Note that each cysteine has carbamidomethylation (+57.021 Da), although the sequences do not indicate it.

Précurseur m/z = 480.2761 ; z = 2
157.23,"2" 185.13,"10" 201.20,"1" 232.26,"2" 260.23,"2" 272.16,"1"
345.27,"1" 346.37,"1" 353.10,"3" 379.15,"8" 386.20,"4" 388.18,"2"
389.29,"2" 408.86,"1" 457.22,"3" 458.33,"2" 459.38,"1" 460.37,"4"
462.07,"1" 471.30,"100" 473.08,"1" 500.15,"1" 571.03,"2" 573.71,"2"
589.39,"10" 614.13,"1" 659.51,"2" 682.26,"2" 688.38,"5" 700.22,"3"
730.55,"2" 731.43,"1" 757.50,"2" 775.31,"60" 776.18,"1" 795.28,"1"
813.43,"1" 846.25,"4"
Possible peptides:
* LASVEAELK [near certain]
Mods: none
Chemical formula: C42H74N10O15
Calculated mass: 958.5335 Da
Backbone bonds with an ion: 5 of 8
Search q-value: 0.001
Source protein: Os05g0168800 protein (Os05g0168800, Q0DKF2)
Annotation: 185.13 = b2 | 260.23 = y2 | 353.10 = b4-H2O | 379.15 = y7-H2O^2+ | 460.37 = y4 | 471.30 = prec-H2O^2+ | 589.39 = y5 | 682.26 = b7-H2O | 688.38 = y6 | 700.22 = b7 | 775.31 = y7 | 776.18 = y7 13C

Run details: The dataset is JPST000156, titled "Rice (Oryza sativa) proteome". Origin (species): Oryza sativa. The sample: material: undifferentiated cultured cells; extract: tryptic digest; fraction: SCX fraction 2. Proteolysis: trypsin. MS used: LTQ Orbitrap. Expect fragment mass errors of up to 0.5 m/z.